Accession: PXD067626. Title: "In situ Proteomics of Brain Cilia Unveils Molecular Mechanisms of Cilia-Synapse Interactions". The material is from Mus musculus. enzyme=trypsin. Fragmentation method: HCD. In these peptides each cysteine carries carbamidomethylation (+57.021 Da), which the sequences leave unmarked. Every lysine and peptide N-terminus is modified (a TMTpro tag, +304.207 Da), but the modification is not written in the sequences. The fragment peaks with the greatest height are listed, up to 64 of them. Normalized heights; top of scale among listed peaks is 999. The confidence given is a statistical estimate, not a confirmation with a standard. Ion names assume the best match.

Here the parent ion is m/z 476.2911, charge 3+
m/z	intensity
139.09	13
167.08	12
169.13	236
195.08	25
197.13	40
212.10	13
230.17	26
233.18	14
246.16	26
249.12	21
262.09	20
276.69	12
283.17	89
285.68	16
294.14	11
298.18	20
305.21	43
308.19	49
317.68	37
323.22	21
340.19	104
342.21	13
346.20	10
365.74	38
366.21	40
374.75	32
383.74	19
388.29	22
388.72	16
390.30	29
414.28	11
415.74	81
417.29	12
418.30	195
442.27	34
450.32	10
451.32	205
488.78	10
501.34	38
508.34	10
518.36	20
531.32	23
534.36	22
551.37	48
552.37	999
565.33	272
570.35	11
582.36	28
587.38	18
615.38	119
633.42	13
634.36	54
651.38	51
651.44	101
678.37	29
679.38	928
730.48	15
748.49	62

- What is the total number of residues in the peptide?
  7 amino acid residues.

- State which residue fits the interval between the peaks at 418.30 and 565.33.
  Observed difference: 147.03. Matching residue: methionine (M) with oxidation. Residue mass: 147.04.

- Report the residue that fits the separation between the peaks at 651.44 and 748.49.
  The interval measures 97.05 and matches proline (P), residue mass 97.05.

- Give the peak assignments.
  y1 at 451.32 | y2 at 552.37 | y2^2+ at 276.69 | y3 at 651.44 | y4 at 748.49 | y4^2+ at 374.75 | b1 at 418.30 | b2 at 565.33 | b3 at 679.38 | y2-H2O at 534.36 | y3-H2O at 633.42 | y4-H2O at 730.48 | y4-H2O^2+ at 365.74 | b2-CH4SO at 501.34 | b3-CH4SO at 615.38 | a1 at 390.30 | a3 at 651.38 | int(PV-CO) at 169.13 | int(PV) at 197.13 | int(NP) at 212.10 | int(M(ox)N) at 262.09 | int(PVT) at 298.18 | cleaved tag at 305.21

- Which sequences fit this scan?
  LM(ox)NPVTK
Conf.: 0.99
Close rivals: -